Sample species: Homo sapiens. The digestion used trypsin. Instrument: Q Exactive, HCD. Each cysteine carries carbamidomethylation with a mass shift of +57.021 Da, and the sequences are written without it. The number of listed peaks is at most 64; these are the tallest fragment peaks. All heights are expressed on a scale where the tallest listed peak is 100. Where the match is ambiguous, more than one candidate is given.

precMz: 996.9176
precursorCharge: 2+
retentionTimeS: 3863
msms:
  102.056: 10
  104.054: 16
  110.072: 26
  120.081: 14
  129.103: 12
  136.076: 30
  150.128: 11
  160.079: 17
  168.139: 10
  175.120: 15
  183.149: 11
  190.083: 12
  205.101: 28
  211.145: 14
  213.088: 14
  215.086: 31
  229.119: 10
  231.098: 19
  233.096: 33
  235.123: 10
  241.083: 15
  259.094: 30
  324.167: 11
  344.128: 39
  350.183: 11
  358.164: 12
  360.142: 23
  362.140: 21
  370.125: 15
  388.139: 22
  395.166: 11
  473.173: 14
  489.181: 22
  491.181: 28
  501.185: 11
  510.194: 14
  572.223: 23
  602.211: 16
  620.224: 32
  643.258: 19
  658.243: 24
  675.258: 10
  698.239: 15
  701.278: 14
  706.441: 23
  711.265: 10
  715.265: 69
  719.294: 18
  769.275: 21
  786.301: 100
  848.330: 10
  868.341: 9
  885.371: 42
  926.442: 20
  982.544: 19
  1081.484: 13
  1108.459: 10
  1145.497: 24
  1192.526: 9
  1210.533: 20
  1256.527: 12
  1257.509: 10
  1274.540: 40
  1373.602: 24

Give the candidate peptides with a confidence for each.
MTEEEVEM[Oxidation]LVAGHEDSNG, confident, 99%

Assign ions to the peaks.
- 190.083: y2
- 658.243: y6
- 715.265: y7
- 786.301: y8
- 885.371: y9
- 1145.497: y11
- 1274.540: y12
- 1373.602: y13
- 233.096: b2
- 362.140: b3
- 491.181: b4
- 620.224: b5
- 719.294: b6
- 848.330: b7
- 1108.459: b9
- 698.239: y7-NH3
- 769.275: y8-NH3
- 868.341: y9-NH3
- 1210.533: y12-CH4SO
- 1256.527: y12-H2O
- 1257.509: y12-NH3
- 215.086: b2-H2O
- 344.128: b3-H2O
- 473.173: b4-H2O
- 602.211: b5-H2O
- 701.278: b6-H2O
- 205.101: a2
- 213.088: int. TE-H2O
- 229.119: int. EV
- 231.098: int. TE
- 241.083: int. EE-H2O
- 259.094: int. EE
- 358.164: int. EEV
- 360.142: int. TEE
- 395.166: int. AGHE
- 489.181: int. TEEE
- 102.056: Imm-E
- 104.054: Imm-M
- 110.072: Imm-H